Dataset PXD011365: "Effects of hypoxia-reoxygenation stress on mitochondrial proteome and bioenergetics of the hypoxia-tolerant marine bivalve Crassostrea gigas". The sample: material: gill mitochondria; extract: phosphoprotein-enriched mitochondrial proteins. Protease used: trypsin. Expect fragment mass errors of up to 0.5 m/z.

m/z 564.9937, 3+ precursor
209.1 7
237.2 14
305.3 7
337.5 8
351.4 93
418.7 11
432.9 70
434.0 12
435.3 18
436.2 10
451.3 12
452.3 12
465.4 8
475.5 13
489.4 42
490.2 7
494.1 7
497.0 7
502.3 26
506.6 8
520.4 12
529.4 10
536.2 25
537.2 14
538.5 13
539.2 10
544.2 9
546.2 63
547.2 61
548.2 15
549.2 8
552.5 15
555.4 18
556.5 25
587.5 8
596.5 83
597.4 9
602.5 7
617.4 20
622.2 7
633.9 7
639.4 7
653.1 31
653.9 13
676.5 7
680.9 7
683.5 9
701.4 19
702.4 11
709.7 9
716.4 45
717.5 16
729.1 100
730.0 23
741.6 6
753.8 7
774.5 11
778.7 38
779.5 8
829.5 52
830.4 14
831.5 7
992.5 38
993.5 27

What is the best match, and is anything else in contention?
  HVTLLHYLVDLIEK, firm, 99%

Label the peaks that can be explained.
729.1: y12++ | 351.4: b6++ | 596.5: b10++ | 432.9: b7++ | 829.5: y7 | 716.4: y6 | 489.4: b8++ | 778.7: y13++ | 992.5: y8 | 653.1: b11++ | 993.5: y8 isotope | 502.3: y4 | 617.4: y5 | 701.4: b6 | 717.5: y6 isotope | 237.2: b2 | 830.4: y7 isotope | 451.3: b4 | 702.4: b6 isotope | 539.2: b9++ | 709.7: b12++ | 209.1: a2 | 497.0: y8++

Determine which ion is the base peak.
mz=729.1; ion=y12++; description=the last 12 residues (TLLHYLVDLIEK), charge 2+